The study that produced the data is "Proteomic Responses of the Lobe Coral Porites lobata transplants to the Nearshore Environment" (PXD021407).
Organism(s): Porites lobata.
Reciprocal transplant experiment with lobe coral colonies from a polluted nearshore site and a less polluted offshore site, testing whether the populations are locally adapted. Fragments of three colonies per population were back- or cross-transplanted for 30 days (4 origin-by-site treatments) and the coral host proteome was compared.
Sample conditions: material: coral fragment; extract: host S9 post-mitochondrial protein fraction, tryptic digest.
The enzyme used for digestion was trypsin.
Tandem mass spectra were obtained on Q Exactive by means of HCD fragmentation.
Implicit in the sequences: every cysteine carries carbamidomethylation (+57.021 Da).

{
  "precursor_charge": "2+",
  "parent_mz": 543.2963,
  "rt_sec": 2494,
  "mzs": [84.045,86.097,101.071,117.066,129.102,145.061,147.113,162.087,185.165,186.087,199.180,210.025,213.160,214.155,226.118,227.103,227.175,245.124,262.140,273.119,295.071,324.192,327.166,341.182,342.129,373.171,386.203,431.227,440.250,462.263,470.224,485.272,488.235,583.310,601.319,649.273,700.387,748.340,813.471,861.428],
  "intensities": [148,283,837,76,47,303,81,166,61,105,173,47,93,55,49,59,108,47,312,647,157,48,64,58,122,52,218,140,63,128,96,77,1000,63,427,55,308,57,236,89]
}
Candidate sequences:
1) SGQLVLPEDK [99%]
Elemental formula: C47H80N12O17
Observed mass: 1084.578 Da
Order not fixed by the main ion series: S1-G2, P7-E8
Fragment annotation: 84.045 imm(E-H2O), 86.097 imm(L/I), 101.071 imm(Q), 117.066 a_2, 129.102 y_1-H2O, 145.061 b_2, 147.113 y_1, 185.165 int. LV-CO, 186.087 int. GQ, 213.160 int. LV, 227.103 int. PE, 245.124 a_3, 262.140 y_2, 273.119 b_3, 342.129 int. PED, 373.171 y_3-H2O, 386.203 b_4, 462.263 y_8-H2O 2+, 470.224 y_4-H2O, 485.272 b_5, 488.235 y_4, 583.310 y_5-H2O, 601.319 y_5, 700.387 y_6, 813.471 y_7